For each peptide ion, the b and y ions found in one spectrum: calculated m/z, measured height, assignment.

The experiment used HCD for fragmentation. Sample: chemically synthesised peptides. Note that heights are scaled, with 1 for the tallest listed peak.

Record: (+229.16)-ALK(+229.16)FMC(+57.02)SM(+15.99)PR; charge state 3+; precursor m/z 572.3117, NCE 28
175.119[0.39][y1]  272.172[0.25][y2]  301.207[0.35][b1]  386.278[0.38][b3++]  414.291[0.13][b2]  459.812[0.54][b4++]  506.239[0.03][y4]  525.333[0.63][b5++]
605.348[0.46][b6++]  648.864[1.00][b7++]  651.322[0.09][y8++]  666.270[0.04][y5]  707.864[0.15][y9++]  722.382[0.35][b8++]  770.908[0.10][b9++]  797.310[0.04][y6]
944.379[0.06][y7]

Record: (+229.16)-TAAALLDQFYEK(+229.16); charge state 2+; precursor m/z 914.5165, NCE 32
331.218[0.40][b1]  376.276[0.67][y1]  402.255[0.46][b2]  473.292[0.61][b3]  505.318[0.37][y2]  544.329[0.83][b4]  657.413[0.83][b5]  668.382[0.42][y3]
770.497[0.47][b6]  815.450[0.31][y4]  885.524[1.00][b7]  943.509[0.79][y5]  1013.583[0.27][b8]  1058.536[0.54][y6]  1160.651[0.21][b9]  1171.620[0.46][y7]
1284.704[0.30][y8]  1323.715[0.12][b10]  1355.741[0.27][y9]  1426.778[0.20][y10]  1452.757[0.18][b11]  1497.815[0.19][y11]

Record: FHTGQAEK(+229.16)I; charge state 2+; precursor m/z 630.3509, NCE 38
285.135[1.00][b2]  286.135[0.18][b5++]  386.182[0.11][b3]  489.360[0.12][y2]  556.817[0.08][y8++]  564.804[0.03][b8++]  618.402[0.11][y3]  689.440[0.20][y4]
817.498[0.06][y5]  874.520[0.27][y6]  975.567[0.43][y7]

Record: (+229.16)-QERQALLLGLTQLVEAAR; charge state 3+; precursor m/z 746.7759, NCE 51
175.119[1.00][y1]  246.156[0.12][y2]  317.193[0.48][y3]  322.190[0.39][b3++]  358.229[0.35][b1]  386.219[0.18][b4++]  421.738[0.28][b5++]  446.236[0.19][y4]
478.280[0.52][b6++]  487.271[0.39][b2]  534.822[0.39][b7++]  545.304[0.16][y5]  591.364[0.17][b8++]  619.875[0.49][b9++]  643.372[0.20][b3]  658.388[0.22][y6]
676.417[0.09][b10++]  726.940[0.13][b11++]  771.431[0.17][b4]  842.468[0.12][b5]  887.495[0.08][y8]  955.552[0.08][b6]  1057.600[0.08][y10]

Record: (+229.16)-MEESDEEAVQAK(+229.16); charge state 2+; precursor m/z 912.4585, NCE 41
361.211[0.53][b1]  376.276[0.75][y1]  447.313[0.60][y2]  490.253[0.62][b2]  575.371[0.49][y3]  619.296[0.45][b3]  674.440[0.19][y4]  706.328[0.19][b4]
745.477[0.17][y5]  821.355[1.00][b5]  874.520[0.07][y6]  950.397[0.53][b6]  1003.562[0.04][y7]  1079.440[0.94][b7]  1150.477[0.51][b8]  1249.546[0.14][b9]
1377.604[0.07][b10]  1463.706[0.04][y11]

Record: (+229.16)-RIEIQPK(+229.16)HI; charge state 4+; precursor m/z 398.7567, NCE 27
132.102[0.04][y1]  193.639[0.01][b1++]  269.161[0.15][y2]  314.703[0.03][b3++]  362.239[0.03][y4++]  371.245[0.03][b4++]  435.274[0.16][b5++]  441.955[1.00][b7+++]
482.811[0.02][y6++]  483.800[0.02][b6++]  487.642[0.35][b8+++]  626.419[0.01][y3]  662.429[0.02][b7++]

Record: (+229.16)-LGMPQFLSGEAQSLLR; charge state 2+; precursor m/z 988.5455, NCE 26
175.119[0.17][y1]  343.254[0.33][b1]  531.316[1.00][b3]  687.415[0.17][y6]  960.511[0.17][y9]  1445.775[0.67][y13]  1633.837[0.17][y15]

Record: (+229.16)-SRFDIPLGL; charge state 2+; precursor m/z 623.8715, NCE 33
132.102[0.04][y1]  189.123[0.11][y2]  302.207[0.03][y3]  368.203[1.00][b4++]  399.260[0.36][y4]  424.745[0.35][b5++]  473.271[0.47][b6++]  512.344[0.15][y5]
529.813[0.57][b7++]  558.324[0.36][b8++]  735.399[0.34][b4]  848.483[0.21][b5]  1058.620[0.06][b7]  1115.641[0.02][b8]